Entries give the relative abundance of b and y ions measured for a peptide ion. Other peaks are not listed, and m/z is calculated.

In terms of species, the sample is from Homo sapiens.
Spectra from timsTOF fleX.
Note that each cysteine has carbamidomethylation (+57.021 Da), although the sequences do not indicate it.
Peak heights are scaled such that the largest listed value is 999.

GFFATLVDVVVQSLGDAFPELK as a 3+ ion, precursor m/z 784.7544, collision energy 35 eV
* [243.65 448] y4++
* [352.17 40] b3
* [389.24 511] y3
* [423.20 375] b4
* [486.29 654] y4
* [495.27 184] y9++
* [524.25 191] b5
* [538.78 213] y10++
* [602.81 268] y11++
* [633.36 397] y5
* [637.33 408] b6
* [652.35 309] y12++
* [701.88 261] y13++
* [704.40 176] y6
* [736.40 272] b7
* [819.42 393] y7
* [851.43 187] b8
* [858.46 242] y16++
* [876.45 999] y8
* [950.50 562] b9
* [989.53 341] y9
* [1001.05 51] y19++
* [1049.57 349] b10
* [1076.56 272] y10
* [1204.62 125] y11
* [1276.69 209] b12

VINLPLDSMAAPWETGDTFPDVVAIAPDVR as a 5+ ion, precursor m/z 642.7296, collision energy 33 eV
* [274.19 844] y2
* [327.20 844] b3
* [389.21 571] y3
* [440.29 738] b4
* [486.27 428] y4
* [557.30 785] y5
* [576.32 547] y11++
* [650.42 428] b6
* [670.39 690] y6
* [741.43 297] y7
* [765.45 666] b7
* [786.41 309] y15++
* [840.49 595] y8
* [852.48 190] b8
* [983.52 583] b9
* [1125.60 999] b11
* [1151.64 274] y11

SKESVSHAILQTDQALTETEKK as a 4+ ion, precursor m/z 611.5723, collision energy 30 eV
* [275.21 406] y2
* [378.19 436] b7++
* [404.25 233] y3
* [413.71 375] b8++
* [424.74 259] y7++
* [470.25 335] b9++
* [505.30 254] y4
* [526.79 340] b10++
* [581.80 441] y10++
* [590.82 426] b11++
* [618.31 142] b6
* [634.34 355] y5
* [641.34 340] b12++
* [698.86 390] b13++
* [735.39 999] y6
* [752.90 289] y13++
* [762.89 122] b14++
* [798.40 568] b15++
* [809.44 137] y14++
* [826.41 152] b8
* [848.47 254] y7
* [919.51 51] y8
* [939.49 436] b9
* [1047.57 218] y9
* [1263.64 345] y11

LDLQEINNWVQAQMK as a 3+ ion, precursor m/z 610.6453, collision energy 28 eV
* [229.12 325] b2
* [278.15 415] y2
* [445.73 410] y7++
* [470.26 504] b4
* [477.25 363] y4
* [559.77 353] y9++
* [599.30 999] b5
* [605.31 575] y5
* [616.32 273] y10++
* [704.38 909] y6
* [712.39 429] b6
* [826.43 476] b7
* [890.46 155] y7
* [940.47 452] b8
* [1004.50 207] y8
* [1118.54 325] y9
* [1126.55 231] b9
* [1231.63 221] y10

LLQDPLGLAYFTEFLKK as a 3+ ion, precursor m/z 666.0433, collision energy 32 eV
* [227.18 287] b2
* [355.23 143] b3
* [535.36 187] y4
* [538.29 418] y8++
* [567.31 231] b5
* [630.36 279] y10++
* [658.87 370] y11++
* [737.42 103] b7
* [763.93 999] y13++
* [765.45 275] y6
* [821.45 334] y14++
* [850.50 199] b8
* [885.48 665] y15++
* [912.52 100] y7
* [921.54 279] b9
* [942.02 370] y16++
* [1075.58 56] y8
* [1146.62 295] y9
* [1316.72 231] y11
* [1429.81 171] y12

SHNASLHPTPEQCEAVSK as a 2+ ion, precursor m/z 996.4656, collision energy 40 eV
* [234.14 980] y2
* [404.25 379] y4
* [410.18 999] b4
* [610.29 250] b6
* [747.35 712] b7
* [1171.55 490] b11
* [1245.58 426] y11

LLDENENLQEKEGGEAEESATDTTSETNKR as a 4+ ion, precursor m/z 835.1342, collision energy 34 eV
* [342.20 601] b3
* [471.24 434] b4
* [585.29 224] b5
* [663.83 492] b11++
* [714.33 717] b6
* [728.35 753] b12++
* [784.86 905] y14++
* [820.37 485] y15++
* [828.37 275] b7
* [835.43 999] y7
* [884.90 297] y16++
* [913.41 232] y17++
* [936.47 796] y8
* [941.92 803] y18++
* [1006.44 485] y19++
* [1135.01 565] y21++
* [1198.56 391] b10
* [1199.04 601] y22++
* [1201.53 391] b22++

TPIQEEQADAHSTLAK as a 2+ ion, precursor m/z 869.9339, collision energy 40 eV
* [569.29 333] b5
* [656.37 264] y6
* [727.41 689] y7
* [826.39 413] b7
* [897.43 999] b8
* [1299.62 264] y12

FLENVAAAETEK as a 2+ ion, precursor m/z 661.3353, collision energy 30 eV
* [603.31 403] b5
* [648.32 709] y6
* [719.36 709] y7
* [818.43 870] y8
* [1061.51 999] y10
* [1174.59 790] y11

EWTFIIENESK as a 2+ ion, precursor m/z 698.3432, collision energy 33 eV
* [316.13 466] b2
* [417.18 478] b3
* [477.23 484] y4
* [564.25 297] b4
* [677.33 618] b5
* [719.36 999] y6
* [832.44 515] y7
* [919.46 388] b7
* [979.51 309] y8
* [1080.56 351] y9

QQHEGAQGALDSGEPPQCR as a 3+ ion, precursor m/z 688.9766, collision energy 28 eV
* [280.63 999] y4++
* [329.16 771] y5++
* [390.18 650] b7++
* [418.69 503] b8++
* [454.20 570] b9++
* [510.75 416] b10++
* [560.26 355] y4
* [568.26 899] b11++
* [579.76 362] y10++
* [640.29 510] b13++
* [643.79 751] y12++
* [651.28 74] b6
* [657.31 811] y5
* [704.81 617] b14++
* [753.33 537] b15++
* [779.34 557] b7
* [786.36 396] y6
* [843.38 295] y7
* [865.89 375] b17++
* [907.40 309] b9
* [930.41 221] y8
* [1020.49 221] b10
* [1045.44 369] y9
* [1135.51 221] b11
* [1158.52 382] y10
* [1286.58 355] y12
* [1408.61 550] b14

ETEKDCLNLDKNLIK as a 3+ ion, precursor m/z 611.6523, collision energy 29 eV
* [360.14 142] b3
* [479.29 401] y8++
* [535.83 308] y9++
* [603.26 641] b5
* [615.42 296] y5
* [615.85 999] y10++
* [673.36 555] y11++
* [730.45 679] y6
* [737.41 672] y12++
* [763.29 253] b6
* [787.38 358] b13++
* [801.93 444] y13++
* [843.53 629] y7
* [843.92 327] b14++
* [852.45 537] y14++
* [876.38 432] b7
* [957.57 401] y8
* [990.42 228] b8
* [1070.66 222] y9
* [1218.53 74] b10